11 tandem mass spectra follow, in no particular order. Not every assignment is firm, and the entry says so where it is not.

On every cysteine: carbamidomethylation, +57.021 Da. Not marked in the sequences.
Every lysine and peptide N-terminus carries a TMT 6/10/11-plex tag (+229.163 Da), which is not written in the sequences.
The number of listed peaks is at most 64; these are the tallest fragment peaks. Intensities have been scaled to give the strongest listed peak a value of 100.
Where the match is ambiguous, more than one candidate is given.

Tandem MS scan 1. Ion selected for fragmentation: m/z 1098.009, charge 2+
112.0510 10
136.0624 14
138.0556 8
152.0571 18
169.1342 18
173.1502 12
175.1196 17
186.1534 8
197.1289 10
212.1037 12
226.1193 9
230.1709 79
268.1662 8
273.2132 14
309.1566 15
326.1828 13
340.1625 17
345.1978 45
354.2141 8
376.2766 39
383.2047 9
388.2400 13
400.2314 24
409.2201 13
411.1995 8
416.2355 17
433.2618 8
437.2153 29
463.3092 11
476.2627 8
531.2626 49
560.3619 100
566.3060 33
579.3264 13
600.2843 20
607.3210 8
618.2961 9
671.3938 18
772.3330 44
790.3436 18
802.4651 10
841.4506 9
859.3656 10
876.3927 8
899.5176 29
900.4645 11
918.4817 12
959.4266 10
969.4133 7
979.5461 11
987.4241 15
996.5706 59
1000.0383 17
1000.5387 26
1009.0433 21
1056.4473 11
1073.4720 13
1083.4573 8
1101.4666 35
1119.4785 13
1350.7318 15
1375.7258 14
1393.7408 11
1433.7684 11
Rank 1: DADSGDS(+79.97)QNPPNQPSK (fairly confident); else DADS(+79.97)GDSQNPPNQPSK (doubtful)
Ion assignments (best match):
212.1037 int NP
226.1193 int QP
230.1709 tag ion
309.1566 int NPP
340.1625 int QNP
345.1978 b1
376.2766 y1
388.2400 a2
416.2355 b2
437.2153 int QNPP
463.3092 y2
531.2626 b3
560.3619 y3
600.2843 b4-H2O
618.2961 b4
671.3938 y4-NH3
772.3330 b6-H2O
790.3436 b6
802.4651 y5
859.3656 b7-H3PO4
899.5176 y6
979.5461 y7-NH3
987.4241 b8-H3PO4
996.5706 y7
1101.4666 b9-H3PO4

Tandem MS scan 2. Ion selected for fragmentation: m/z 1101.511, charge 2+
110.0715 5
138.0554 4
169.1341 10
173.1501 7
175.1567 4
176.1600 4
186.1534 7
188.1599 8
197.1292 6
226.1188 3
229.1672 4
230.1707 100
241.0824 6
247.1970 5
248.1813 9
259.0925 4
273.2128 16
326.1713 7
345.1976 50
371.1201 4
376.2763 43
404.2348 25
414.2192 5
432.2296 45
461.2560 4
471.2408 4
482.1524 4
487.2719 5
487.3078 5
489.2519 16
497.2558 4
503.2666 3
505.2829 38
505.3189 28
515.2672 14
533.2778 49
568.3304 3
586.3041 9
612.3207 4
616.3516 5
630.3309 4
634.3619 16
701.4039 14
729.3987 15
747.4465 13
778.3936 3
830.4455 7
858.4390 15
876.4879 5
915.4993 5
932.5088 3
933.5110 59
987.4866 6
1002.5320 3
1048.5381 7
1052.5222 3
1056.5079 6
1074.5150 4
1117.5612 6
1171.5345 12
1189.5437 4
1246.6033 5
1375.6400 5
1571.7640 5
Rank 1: DSTPVEES(+79.97)N(+0.98)GELEEK (fairly confident)
Ion assignments:
169.1341 int PV-CO
197.1292 int PV
230.1707 tag ion
241.0824 int EE-H2O
259.0925 int EE
326.1713 int PVE
345.1976 b1
376.2763 y1
404.2348 a2
414.2192 b2-H2O
432.2296 b2
487.3078 y2-H2O
505.2829 a3
505.3189 y2
515.2672 b3-H2O
533.2778 b3
612.3207 b4-H2O
616.3516 y3-H2O
630.3309 b4
634.3619 y3
701.4039 a5
729.3987 b5
747.4465 y4
830.4455 a6
858.4390 b6
876.4879 y5
915.4993 y6-H2O
933.5110 y6
987.4866 b7
1048.5381 y7
1052.5222 prec-H3PO4(2+)
1056.5079 b8-H3PO4
1117.5612 y8-H3PO4
1171.5345 b9-H3PO4
1246.6033 y9-H3PO4
1375.6400 y10-H3PO4
1571.7640 y12-H3PO4

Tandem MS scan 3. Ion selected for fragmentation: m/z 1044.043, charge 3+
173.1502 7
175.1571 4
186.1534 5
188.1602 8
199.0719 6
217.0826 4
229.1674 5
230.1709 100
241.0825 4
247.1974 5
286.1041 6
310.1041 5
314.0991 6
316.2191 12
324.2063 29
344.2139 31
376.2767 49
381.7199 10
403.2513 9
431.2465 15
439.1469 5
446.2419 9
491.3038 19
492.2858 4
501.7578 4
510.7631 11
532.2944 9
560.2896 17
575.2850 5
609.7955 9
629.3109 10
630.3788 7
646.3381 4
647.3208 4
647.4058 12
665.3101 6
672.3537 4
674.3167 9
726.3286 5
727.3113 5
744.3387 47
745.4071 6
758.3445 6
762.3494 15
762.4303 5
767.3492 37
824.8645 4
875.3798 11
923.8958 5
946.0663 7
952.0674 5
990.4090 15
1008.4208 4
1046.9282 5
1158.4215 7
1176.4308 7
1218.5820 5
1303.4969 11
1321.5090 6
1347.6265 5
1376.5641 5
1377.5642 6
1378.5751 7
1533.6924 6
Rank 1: NSES(+79.97)DMDS(+79.97)EDGEES(+79.97)EEEDRDK (confident)
Ion assignments:
199.0719 int SE-H2O
217.0826 int SE
230.1709 tag ion
316.2191 a1
324.2063 y3(2+)
344.2139 b1
376.2767 y1
381.7199 y4(2+)
403.2513 a2
431.2465 b2
446.2419 y5(2+)
491.3038 y2
501.7578 y6-H2O(2+)
510.7631 y6(2+)
532.2944 a3
560.2896 b3
575.2850 y7(2+)
609.7955 y8-H3PO4(2+)
629.3109 b4-H3PO4
630.3788 y3-NH3
647.4058 y3
674.3167 y9-H3PO4(2+)
744.3387 b5-H3PO4
745.4071 y4-NH3
762.4303 y4
767.3492 y11-H3PO4(2+)
824.8645 y12-H3PO4(2+)
875.3798 b6-H3PO4
990.4090 b7-H3PO4
1218.5820 y8-H3PO4
1347.6265 y9-H3PO4
1533.6924 y11-H3PO4

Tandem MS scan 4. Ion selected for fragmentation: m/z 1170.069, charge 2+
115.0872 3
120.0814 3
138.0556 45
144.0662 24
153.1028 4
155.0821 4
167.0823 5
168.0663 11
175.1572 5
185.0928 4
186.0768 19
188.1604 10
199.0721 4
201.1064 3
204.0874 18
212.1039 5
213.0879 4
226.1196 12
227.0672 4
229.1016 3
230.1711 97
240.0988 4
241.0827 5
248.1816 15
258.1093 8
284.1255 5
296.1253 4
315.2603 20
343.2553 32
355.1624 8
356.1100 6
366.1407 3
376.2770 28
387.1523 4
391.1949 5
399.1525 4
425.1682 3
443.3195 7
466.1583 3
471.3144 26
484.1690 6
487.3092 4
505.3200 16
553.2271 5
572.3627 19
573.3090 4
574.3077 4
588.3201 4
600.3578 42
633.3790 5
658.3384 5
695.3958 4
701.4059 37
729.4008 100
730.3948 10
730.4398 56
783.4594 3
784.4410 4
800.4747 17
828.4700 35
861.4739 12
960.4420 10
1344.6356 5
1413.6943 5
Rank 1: LQEEVPS(+79.97)EEQMPQEK (confident)
Ion assignments:
201.1064 int MP-CO
226.1196 int PQ
229.1016 int MP
230.1711 tag ion
240.0988 int QE-H2O
258.1093 int QE
315.2603 a1
343.2553 b1
355.1624 int PQE
376.2770 y1
387.1523 int QEE
443.3195 a2
471.3144 b2
487.3092 y2-H2O
505.3200 y2
572.3627 a3
600.3578 b3
633.3790 y3
701.4059 a4
729.4008 b4
730.3948 b4 iso1
800.4747 a5
828.4700 b5
861.4739 y5
1413.6943 y10-H3PO4

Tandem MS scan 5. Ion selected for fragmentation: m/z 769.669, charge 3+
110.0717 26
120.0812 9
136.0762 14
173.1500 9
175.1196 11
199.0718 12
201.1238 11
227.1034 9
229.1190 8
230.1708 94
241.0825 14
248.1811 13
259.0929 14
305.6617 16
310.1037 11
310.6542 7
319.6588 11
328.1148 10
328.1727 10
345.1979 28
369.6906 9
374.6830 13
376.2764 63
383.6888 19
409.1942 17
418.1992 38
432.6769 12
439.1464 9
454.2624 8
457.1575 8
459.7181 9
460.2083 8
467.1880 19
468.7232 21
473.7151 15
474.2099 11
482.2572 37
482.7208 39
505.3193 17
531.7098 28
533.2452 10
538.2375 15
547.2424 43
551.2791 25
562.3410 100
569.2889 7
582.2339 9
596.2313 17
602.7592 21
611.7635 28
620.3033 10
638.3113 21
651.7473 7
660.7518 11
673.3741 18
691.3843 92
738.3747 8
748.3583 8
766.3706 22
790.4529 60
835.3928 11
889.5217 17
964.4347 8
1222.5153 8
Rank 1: DHSS(+79.97)QS(+79.97)EEEVVEGEK (fairly confident); else DHS(+79.97)SQS(+79.97)EEEVVEGEK (doubtful)
Ion assignments (best match):
110.0717 H immonium
201.1238 int EV-CO
229.1190 int EV
230.1708 tag ion
241.0825 int EE-H2O
259.0929 int EE
319.6588 b4-H3PO4(2+)
345.1979 b1
376.2764 y1
383.6888 b5-H3PO4(2+)
432.6769 b5(2+)
454.2624 a2
467.1880 b6-H3PO4(2+)
482.2572 b2
505.3193 y2
531.7098 b7-H3PO4(2+)
551.2791 b3-H2O
562.3410 y3
569.2889 b3
596.2313 b8-H3PO4(2+)
638.3113 b4-H3PO4
660.7518 b9-H3PO4(2+)
673.3741 y4-H2O
691.3843 y4
766.3706 b5-H3PO4
790.4529 y5
889.5217 y6

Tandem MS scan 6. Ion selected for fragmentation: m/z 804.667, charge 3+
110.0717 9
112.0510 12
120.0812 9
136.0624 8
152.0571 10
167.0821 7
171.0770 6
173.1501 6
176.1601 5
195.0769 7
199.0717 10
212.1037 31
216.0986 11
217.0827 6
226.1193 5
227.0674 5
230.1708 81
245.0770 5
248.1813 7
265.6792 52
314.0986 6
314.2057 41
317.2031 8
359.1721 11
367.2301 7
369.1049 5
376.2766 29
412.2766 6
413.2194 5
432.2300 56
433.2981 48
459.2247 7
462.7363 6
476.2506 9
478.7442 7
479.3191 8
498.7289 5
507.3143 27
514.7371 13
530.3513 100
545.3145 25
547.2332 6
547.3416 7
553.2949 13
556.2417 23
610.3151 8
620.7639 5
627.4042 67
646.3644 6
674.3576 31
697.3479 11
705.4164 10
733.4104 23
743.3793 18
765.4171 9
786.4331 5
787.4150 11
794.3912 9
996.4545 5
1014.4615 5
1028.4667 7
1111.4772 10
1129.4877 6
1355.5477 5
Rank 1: SDIES(+79.97)SSDDEDS(+79.97)EPPGK (doubtful); else SDIES(+79.97)SS(+79.97)DDEDSEPPGK (doubtful); else SDIES(+79.97)S(+79.97)SDDEDSEPPGK (doubtful); else SDIESS(+79.97)SDDEDS(+79.97)EPPGK (doubtful)
Ion assignments (best match):
217.0827 int DE-CO
227.0674 int DE-H2O
230.1708 tag ion
245.0770 int DE
265.6792 y3(2+)
314.2057 y4(2+)
317.2031 b1
376.2766 y1
432.2300 b2
433.2981 y2
530.3513 y3
545.3145 b3
627.4042 y4
646.3644 a4
674.3576 b4
743.3793 b5-H3PO4

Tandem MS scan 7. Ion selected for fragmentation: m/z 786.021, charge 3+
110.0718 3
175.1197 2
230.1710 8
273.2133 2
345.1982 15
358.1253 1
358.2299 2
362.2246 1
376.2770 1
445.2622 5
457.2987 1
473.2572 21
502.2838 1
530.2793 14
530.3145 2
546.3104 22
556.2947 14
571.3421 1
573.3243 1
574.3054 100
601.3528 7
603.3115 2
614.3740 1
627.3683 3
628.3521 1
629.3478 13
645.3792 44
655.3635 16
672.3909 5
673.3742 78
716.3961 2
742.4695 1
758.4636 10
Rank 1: unassigned

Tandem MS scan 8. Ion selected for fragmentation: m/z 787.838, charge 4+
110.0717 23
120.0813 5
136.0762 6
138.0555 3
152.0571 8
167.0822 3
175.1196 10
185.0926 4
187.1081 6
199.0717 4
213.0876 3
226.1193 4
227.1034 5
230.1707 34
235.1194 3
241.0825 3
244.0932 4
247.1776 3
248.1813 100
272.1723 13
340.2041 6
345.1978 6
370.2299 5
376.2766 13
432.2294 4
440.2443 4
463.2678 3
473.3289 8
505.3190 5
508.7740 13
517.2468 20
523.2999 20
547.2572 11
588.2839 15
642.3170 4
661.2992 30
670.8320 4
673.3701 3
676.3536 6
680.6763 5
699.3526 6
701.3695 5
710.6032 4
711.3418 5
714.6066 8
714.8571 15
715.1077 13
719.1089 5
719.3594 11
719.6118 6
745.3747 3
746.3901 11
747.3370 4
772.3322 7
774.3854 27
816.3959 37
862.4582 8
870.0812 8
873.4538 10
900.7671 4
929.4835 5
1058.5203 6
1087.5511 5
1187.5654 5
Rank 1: unassigned

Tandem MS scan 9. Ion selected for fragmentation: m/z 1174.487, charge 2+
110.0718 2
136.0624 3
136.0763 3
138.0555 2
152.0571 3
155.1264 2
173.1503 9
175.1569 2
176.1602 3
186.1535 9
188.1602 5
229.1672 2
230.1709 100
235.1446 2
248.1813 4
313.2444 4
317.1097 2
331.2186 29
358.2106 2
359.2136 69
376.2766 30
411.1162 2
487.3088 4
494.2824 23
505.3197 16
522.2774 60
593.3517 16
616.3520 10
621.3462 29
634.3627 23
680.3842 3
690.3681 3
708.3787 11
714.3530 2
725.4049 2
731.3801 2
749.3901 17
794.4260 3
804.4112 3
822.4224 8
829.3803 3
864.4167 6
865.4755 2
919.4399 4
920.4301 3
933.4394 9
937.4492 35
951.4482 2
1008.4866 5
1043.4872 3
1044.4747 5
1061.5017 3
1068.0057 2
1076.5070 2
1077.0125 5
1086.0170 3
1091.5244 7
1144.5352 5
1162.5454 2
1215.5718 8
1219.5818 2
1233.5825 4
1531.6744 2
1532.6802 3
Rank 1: EYVSNDAT(+79.97)QS(+79.97)DDEEK (confident)
Ion assignments:
136.0763 Y immonium
230.1709 tag ion
317.1097 int SND
331.2186 a1
359.2136 b1
376.2766 y1
487.3088 y2-H2O
494.2824 a2
505.3197 y2
522.2774 b2
593.3517 a3
616.3520 y3-H2O
621.3462 b3
634.3627 y3
680.3842 a4
690.3681 b4-H2O
708.3787 b4
731.3801 y4-H2O
749.3901 y4
794.4260 a5
804.4112 b5-H2O
822.4224 b5
864.4167 y5
919.4399 b6-H2O
920.4301 b6-NH3
933.4394 y6-H3PO4
937.4492 b6
1008.4866 b7
1061.5017 y7-H3PO4
1091.5244 b8-H3PO4
1219.5818 b9-H3PO4

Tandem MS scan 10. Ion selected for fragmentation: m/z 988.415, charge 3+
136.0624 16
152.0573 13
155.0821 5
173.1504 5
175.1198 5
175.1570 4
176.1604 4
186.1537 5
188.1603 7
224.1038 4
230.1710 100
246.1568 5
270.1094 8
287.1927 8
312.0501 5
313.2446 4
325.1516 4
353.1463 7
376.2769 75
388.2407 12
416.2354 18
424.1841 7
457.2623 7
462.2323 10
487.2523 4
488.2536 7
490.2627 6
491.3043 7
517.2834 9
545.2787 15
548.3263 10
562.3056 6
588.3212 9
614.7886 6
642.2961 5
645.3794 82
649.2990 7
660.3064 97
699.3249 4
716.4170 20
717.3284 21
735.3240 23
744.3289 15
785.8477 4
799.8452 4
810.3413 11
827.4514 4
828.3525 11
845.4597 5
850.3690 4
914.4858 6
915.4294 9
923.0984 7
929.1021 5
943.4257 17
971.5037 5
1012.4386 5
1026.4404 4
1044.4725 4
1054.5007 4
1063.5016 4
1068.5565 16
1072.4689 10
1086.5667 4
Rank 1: GEEDGPEERS(+79.97)GDETPGS(+79.97)EAPGDK (fairly confident); else GEEDGPEERSGDET(+79.97)PGS(+79.97)EAPGDK (doubtful)
Ion assignments (best match):
155.0821 int GP
230.1710 tag ion
246.1568 y2(2+)
270.1094 int DGP
287.1927 b1
376.2769 y1
388.2407 a2
416.2354 b2
491.3043 y2
517.2834 a3
545.2787 b3
548.3263 y3
614.7886 b9(2+)
642.2961 b4-H2O
645.3794 y4
649.2990 b10-H3PO4(2+)
660.3064 b4
716.4170 y5
717.3284 b5
735.3240 b12-H3PO4(2+)
799.8452 b13-H3PO4(2+)
827.4514 y6-H2O
845.4597 y6
850.3690 b14-H3PO4(2+)
914.4858 y7-H3PO4
915.4294 a7
943.4257 b7
971.5037 y8-H3PO4
1026.4404 y17-H3PO4(2+)
1044.4725 a8
1068.5565 y9-H3PO4
1072.4689 b8

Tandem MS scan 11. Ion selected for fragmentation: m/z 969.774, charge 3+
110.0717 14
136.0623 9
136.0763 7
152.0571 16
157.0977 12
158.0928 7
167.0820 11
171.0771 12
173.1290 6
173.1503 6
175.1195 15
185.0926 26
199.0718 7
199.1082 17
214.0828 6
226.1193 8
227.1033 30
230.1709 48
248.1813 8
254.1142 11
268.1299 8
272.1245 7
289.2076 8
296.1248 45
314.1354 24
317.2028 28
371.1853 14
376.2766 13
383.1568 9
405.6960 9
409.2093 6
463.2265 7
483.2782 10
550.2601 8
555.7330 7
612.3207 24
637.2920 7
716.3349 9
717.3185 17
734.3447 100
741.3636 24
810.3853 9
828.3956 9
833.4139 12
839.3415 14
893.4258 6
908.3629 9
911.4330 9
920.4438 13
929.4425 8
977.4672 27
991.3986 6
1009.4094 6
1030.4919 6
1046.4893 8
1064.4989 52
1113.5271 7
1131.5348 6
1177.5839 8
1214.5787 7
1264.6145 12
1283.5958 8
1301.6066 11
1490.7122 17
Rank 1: SPS(+79.97)EESTTTTSPESISGSVPSSGSSGR (fairly confident)
Ion assignments:
157.0977 int SP-CO
158.0928 y1-NH3
167.0820 int SP-H2O
175.1195 y1
185.0926 int SP
199.1082 int PE-CO
227.1033 int PE
230.1709 tag ion
254.1142 int PSS-H2O
272.1245 int PSS
289.2076 a1
296.1248 int SPE-H2O
314.1354 int SPE
317.2028 b1
463.2265 y5
483.2782 b3-H3PO4
550.2601 y6
612.3207 b4-H3PO4
637.2920 y7
716.3349 y8-H2O
717.3185 y8-NH3
734.3447 y8
741.3636 b5-H3PO4
828.3956 b6-H3PO4
833.4139 y9
839.3415 b5
908.3629 b6-H2O
920.4438 y10
929.4425 b7-H3PO4
977.4672 y11
1009.4094 b7-H2O
1030.4919 b8-H3PO4
1046.4893 y12-H2O
1064.4989 y12
1131.5348 b9-H3PO4
1177.5839 y13
1264.6145 y14
1490.7122 y16

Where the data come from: This sample is of Mus musculus origin.